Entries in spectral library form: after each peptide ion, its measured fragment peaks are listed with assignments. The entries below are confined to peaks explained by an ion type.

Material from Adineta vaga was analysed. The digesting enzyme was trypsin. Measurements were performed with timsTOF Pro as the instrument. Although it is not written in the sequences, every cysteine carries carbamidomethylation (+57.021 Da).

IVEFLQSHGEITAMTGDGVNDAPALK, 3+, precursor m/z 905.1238
428.2871 42 y4+
499.3233 35 y5+
570.7909 29 b10++
579.2974 20 y12++
668.8508 22 b12-H2O++
728.3962 100 y7+
827.4676 21 y8+
884.4831 63 y9+
999.5111 19 y10+
1000.5156 20 y10+ 13C
1056.5322 99 y11+
1157.5813 88 y12+
1253.6665 65 b11+
1288.6254 31 y13+
1337.6881 59 b12-NH3+
1407.7280 65 b13-H2O+
1425.7435 43 b13+
1811.8859 53 b17-H2O+
1983.9329 19 y20+
2484.2053 22 y24-NH3+
2501.1992 51 y24+
Probability: 85%
Next best: IVEYLQAHGEITAMTGDGVNDAPALK (15%)

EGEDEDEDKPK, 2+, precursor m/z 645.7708
244.1637 6 y2+
372.2603 9 y3+
413.1350 5 b4-H2O+
542.1748 6 b5-H2O+
543.7353 2 y9-H2O++
581.2533 7 y10++
616.3310 9 y5+
657.2012 8 b6-H2O+
731.3562 11 y6+
786.2428 3 b7-H2O+
842.3869 6 y7-H2O+
860.4005 20 y7+
1047.3878 3 b9+
1290.5369 100 parent+
Probability: 90%
Next best: EGDEEDEDKPK (10%)